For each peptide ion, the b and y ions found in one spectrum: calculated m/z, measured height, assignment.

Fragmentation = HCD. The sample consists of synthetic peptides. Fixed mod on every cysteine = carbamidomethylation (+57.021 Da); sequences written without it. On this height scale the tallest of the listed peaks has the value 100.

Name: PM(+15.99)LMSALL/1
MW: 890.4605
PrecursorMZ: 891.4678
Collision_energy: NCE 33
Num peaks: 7
245.095 100 b2
245.186 3 y2
358.180 98 b3
489.220 31 b4
576.252 11 b5
647.289 27 b6
760.373 15 b7

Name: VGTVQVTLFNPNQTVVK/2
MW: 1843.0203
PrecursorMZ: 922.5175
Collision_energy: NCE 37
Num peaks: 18
147.113 15 y1
157.097 17 b2
246.181 20 y2
258.145 60 b3
345.250 9 y3
357.213 16 b4
446.297 23 y4
485.272 19 b5
574.356 12 y5
584.340 4 b6
688.399 8 y6
785.452 100 y7
899.495 32 y8
1046.563 28 y9
1159.647 15 y10
1260.695 32 y11
1359.763 12 y12
1487.822 3 y13

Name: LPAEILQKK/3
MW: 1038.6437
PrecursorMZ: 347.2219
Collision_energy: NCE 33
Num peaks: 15
147.113 100 y1
211.144 10 b2
258.679 6 y4^2
275.208 82 y2
282.181 9 b3
379.742 5 y6^2
403.266 48 y3
411.224 86 b4
415.261 16 y7^2
463.787 21 y8^2
516.350 82 y4
524.308 11 b5
629.434 54 y5
758.477 53 y6
829.514 75 y7

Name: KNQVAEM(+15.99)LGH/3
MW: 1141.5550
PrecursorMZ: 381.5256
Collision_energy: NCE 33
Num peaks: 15
156.077 100 y1
186.106 3 b3^2
213.098 58 y2
237.112 1 y4^2
243.145 10 b2
271.158 1 b5^2
326.182 29 y3
337.152 9 y6^2
371.204 49 b3
470.272 23 b4
473.218 14 y4
541.309 7 b5
602.260 7 y5
670.352 3 b6
673.297 4 y6

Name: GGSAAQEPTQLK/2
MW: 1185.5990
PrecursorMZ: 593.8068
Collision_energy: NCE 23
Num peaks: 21
147.113 14 y1
202.082 10 b3
260.197 16 y2
273.119 23 b4
344.156 40 b5
388.255 4 y3
422.232 7 y7^2
457.751 8 y8^2
472.215 20 b6
489.303 4 y4
493.269 12 y9^2
536.785 13 y10^2
586.356 100 y5
601.258 27 b7
715.398 70 y6
799.358 2 b9
843.457 82 y7
914.494 67 y8
927.417 8 b10
985.531 8 y9
1040.501 10 b11

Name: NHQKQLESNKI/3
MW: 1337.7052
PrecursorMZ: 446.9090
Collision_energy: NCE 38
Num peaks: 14
132.102 23 y1
252.109 100 b2
254.635 6 b4^2
260.197 27 y2
318.664 8 b5^2
374.240 4 y3
380.168 39 b3
461.272 14 y4
508.263 17 b4
590.314 12 y5
636.321 5 b5
703.398 5 y6
749.405 4 b6
878.448 4 b7

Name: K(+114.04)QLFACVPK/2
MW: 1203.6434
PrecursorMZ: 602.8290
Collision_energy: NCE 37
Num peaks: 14
147.113 17 y1
244.166 100 y2
343.234 8 y3
371.204 10 b2
484.288 11 b3
503.265 6 y4
574.302 11 y5
631.356 4 b4
702.393 6 b5
721.370 12 y6
834.454 15 y7
862.424 4 b6
961.492 2 b7
962.513 9 y8

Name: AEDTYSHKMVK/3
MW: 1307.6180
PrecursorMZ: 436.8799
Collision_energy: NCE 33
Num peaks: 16
147.113 100 y1
201.087 64 b2
246.181 38 y2
316.114 4 b3
321.691 9 y5^2
365.207 20 y6^2
377.222 27 y3
446.739 31 y7^2
497.263 36 y8^2
505.317 25 y4
554.776 71 y9^2
619.298 16 y10^2
642.376 27 y5
729.408 60 y6
892.471 25 y7
993.519 4 y8

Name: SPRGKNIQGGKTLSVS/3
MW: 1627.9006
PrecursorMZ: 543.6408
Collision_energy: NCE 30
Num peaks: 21
106.050 31 y1
185.092 4 b2
205.118 33 y2
320.680 19 b6^2
341.193 8 b3
377.222 44 b7^2
441.251 29 b8^2
506.282 8 y5
526.310 25 b5
562.320 31 b11^2
612.844 35 b12^2
640.353 27 b6
669.386 69 b13^2
691.398 8 y7
712.902 100 b14^2
748.420 58 y8
753.437 31 b7
762.436 46 b15^2
771.442 8 y15^2
876.479 12 y9
881.495 10 b8

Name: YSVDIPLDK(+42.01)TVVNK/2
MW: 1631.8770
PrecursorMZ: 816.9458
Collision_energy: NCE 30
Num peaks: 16
147.113 3 y1
251.103 17 b2
261.156 7 y2
360.224 6 y3
459.293 4 y4
465.198 38 b4
528.308 15 y9^2
578.282 5 b5
584.850 4 y10^2
730.446 4 y6
788.419 3 b7
845.473 6 y7
958.557 4 y8
1055.609 100 y9
1168.694 7 y10
1283.721 8 y11

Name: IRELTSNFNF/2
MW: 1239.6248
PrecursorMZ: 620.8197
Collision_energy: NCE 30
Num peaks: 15
166.086 20 y1
270.192 4 b2
280.129 29 y2
307.187 1 b5^2
399.235 5 b3
407.725 8 b7^2
427.198 3 y3
481.259 15 b8^2
512.319 21 b4
538.280 2 b9^2
613.367 27 b5
700.399 20 b6
814.442 100 b7
961.510 61 b8
1075.553 24 b9

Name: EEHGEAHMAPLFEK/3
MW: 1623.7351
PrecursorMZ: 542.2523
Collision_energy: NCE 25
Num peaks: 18
147.113 25 y1
317.184 12 y5^2
395.659 75 b7^2
396.151 25 b3
461.180 38 b8^2
486.752 12 y8^2
496.698 63 b9^2
522.271 50 y9^2
582.215 12 b5
601.767 25 b11^2
615.303 88 y11^2
633.361 100 y5
675.301 12 b12^2
683.832 88 y12^2
704.398 63 y6
739.822 25 b13^2
790.311 12 b7
835.438 50 y7